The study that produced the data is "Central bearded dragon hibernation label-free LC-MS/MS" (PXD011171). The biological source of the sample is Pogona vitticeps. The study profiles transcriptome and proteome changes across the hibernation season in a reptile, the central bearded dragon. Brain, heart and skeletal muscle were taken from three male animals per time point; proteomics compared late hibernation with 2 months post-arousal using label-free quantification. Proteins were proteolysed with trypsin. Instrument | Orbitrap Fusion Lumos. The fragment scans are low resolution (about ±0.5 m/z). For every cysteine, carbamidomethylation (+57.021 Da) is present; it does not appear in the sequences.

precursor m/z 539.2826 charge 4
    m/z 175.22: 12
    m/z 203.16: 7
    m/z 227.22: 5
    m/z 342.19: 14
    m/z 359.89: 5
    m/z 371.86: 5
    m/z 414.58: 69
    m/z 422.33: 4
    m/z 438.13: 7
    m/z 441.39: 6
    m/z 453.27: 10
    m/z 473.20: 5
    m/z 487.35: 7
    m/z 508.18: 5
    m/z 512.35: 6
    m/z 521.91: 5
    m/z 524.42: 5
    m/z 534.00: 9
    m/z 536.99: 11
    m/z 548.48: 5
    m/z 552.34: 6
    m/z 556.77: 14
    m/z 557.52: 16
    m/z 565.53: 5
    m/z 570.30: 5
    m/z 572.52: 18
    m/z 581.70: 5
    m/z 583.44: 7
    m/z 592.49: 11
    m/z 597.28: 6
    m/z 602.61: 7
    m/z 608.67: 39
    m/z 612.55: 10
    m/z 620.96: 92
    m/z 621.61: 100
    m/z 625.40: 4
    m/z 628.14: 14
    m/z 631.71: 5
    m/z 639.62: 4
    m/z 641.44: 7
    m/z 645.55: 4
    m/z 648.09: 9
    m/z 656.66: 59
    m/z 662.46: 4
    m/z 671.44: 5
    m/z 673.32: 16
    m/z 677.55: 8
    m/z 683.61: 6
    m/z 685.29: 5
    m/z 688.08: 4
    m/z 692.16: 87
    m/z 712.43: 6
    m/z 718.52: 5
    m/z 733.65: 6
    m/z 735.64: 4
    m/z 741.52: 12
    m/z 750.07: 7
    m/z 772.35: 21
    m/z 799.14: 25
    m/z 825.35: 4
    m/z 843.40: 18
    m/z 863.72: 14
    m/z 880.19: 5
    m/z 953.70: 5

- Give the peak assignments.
  536.99 y8++; 572.52 y9++ +A; 620.96 y10++ +P; 414.58 y10+++; 656.66 y11++ +A; 692.16 y12++ +A; 741.52 y13++ +V; 799.14 y14++ +D; 863.72 y15++ +E; 608.67 y16+++ +P; 203.16 b2 +AM; 673.32 b6; 772.35 b7 +V; 843.40 b8 +A; 825.35 b8-H2O; 175.22 a2

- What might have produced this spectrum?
  AMEPEDVAAPAVWRQSLRK
How sure: 0.99

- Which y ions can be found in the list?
  y8, y9, y10, y11, y12, y13, y14, y15 and y16.

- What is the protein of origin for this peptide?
  Protein phosphatase 1 regulatory subunit (PPP1R12C, A0ABM5EI55), residues 457 to 475.